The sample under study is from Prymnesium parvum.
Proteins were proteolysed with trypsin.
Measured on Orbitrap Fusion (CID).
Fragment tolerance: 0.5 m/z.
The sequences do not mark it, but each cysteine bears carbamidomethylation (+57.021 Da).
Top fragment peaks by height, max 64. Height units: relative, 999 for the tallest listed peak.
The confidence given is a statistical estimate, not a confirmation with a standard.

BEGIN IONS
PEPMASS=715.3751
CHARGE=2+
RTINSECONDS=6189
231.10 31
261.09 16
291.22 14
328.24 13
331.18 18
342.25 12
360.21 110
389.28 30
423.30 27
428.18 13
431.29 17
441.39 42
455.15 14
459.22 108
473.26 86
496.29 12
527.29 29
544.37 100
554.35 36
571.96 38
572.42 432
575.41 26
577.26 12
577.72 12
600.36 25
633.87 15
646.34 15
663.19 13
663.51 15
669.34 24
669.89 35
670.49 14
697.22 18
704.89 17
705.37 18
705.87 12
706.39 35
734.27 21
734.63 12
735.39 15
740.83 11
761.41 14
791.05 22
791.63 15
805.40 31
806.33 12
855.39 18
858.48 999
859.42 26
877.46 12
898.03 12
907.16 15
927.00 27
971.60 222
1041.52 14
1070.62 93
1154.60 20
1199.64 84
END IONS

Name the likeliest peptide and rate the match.
VMEVLPDAWITR
Conf.: 0.99

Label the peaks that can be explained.
389.28 -> y3 | 575.41 -> y4 | 858.48 -> y7 | 971.60 -> y8 | 1070.62 -> y9 | 1199.64 -> y10 | 600.36 -> y10^2 | 231.10 -> b2 | 360.21 -> b3 | 459.22 -> b4 | 572.42 -> b5 | 669.34 -> b6 | 1154.60 -> b10 | 554.35 -> b5-H2O | 544.37 -> a5 | 706.39 -> precursor-H2O^2 | 859.42 -> y7 iso1

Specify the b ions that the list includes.
b2, b3, b4, b5, b6 and b10.

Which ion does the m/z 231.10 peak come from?
The peak at m/z 231.10 is assigned to b2, which represents the first 2 residues (VM), charge 1+.

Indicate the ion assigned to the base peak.
The peak at m/z 858.48 belongs to y7, i.e. the last 7 residues (PDAWITR), charge 1+.

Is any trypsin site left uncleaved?
None present.